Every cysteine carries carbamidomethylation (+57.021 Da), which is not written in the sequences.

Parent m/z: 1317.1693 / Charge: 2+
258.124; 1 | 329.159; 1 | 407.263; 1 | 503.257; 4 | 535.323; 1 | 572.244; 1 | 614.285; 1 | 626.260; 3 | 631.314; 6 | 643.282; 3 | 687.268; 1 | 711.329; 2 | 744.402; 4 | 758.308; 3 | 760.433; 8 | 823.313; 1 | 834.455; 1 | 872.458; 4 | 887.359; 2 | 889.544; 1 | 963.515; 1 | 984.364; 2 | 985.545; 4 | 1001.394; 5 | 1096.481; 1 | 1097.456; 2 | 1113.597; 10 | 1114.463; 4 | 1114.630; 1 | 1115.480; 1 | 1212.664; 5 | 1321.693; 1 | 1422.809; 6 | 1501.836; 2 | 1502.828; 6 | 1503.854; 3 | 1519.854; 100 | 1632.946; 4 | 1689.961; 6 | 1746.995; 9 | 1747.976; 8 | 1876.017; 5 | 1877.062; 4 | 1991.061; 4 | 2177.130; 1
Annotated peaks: 503.257 is y4, 631.314 is y5, 744.402 is y6, 872.458 is y7, 985.545 is y8, 1113.597 is y9, 1212.664 is y10, 1422.809 is y12, 1519.854 is y13, 760.433 is y13++, 1632.946 is y14, 1689.961 is y15, 1746.995 is y16, 1876.017 is y17, 1991.061 is y18, 258.124 is b2, 329.159 is b3, 572.244 is b5, 643.282 is b6, 758.308 is b7, 887.359 is b8, 1001.394 is b10, 1114.463 is b11, 614.285 is y5-NH3, 1501.836 is y13-H2O, 1502.828 is y13-NH3, 626.260 is b6-NH3, 984.364 is b10-NH3, 1096.481 is b11-H2O, 1097.456 is b11-NH3, 407.263 is PPLV internal, 535.323 is PPLVQ internal
First choice: AWAENADEGGLPPLVQLQIQEQAR (0.99)
PTMs: none
Mass error: -0.2 ppm
Backbone bonds with an ion: 17 of 23
Source protein: PvdJ (pvdJ, Q9I181)
Location: 463-486
Stretches of unproven order: A1-W2, E4-N5, P13-L14, E21-R24

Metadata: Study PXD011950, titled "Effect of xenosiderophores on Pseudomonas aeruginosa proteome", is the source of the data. The biological material was derived from Pseudomonas aeruginosa PAO1. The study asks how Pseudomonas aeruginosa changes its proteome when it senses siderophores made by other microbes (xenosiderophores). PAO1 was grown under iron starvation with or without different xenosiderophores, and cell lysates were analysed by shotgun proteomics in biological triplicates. Sample details: strain: PAO1; material: cell lysate; medium: iron-starvation medium. Digest: trypsin. The instrument was Q Exactive.